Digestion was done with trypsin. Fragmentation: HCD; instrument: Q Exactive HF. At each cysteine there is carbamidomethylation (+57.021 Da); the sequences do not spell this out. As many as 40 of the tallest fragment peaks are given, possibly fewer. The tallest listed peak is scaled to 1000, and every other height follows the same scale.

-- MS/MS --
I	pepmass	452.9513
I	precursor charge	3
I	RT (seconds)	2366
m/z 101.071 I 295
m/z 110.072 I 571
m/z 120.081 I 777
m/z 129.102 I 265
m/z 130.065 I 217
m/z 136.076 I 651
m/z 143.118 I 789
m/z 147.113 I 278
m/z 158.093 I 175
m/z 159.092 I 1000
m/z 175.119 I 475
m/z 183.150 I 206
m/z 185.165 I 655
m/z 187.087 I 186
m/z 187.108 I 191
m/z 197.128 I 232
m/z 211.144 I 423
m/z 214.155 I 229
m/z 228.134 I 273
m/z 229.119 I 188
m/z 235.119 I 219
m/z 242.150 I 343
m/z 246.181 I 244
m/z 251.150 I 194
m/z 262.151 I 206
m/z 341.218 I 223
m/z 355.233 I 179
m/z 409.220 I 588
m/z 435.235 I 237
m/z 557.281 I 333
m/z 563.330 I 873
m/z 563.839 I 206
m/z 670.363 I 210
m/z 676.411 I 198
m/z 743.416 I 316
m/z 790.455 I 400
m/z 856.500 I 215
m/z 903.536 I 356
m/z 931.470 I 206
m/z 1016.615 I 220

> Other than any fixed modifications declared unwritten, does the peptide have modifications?
No, nothing to report.

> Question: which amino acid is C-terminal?
K, that is, lysine.

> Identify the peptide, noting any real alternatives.
VLQLLNLPYRK
Probability: 0.99

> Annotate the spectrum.
101.07	imm(Q)
129.10	y1-H2O
136.08	imm(Y)
147.11	y1
185.17	a2
341.22	b3
355.23	int LQL
563.33	y4
676.41	y5
790.46	y6
903.54	y7
1016.62	y8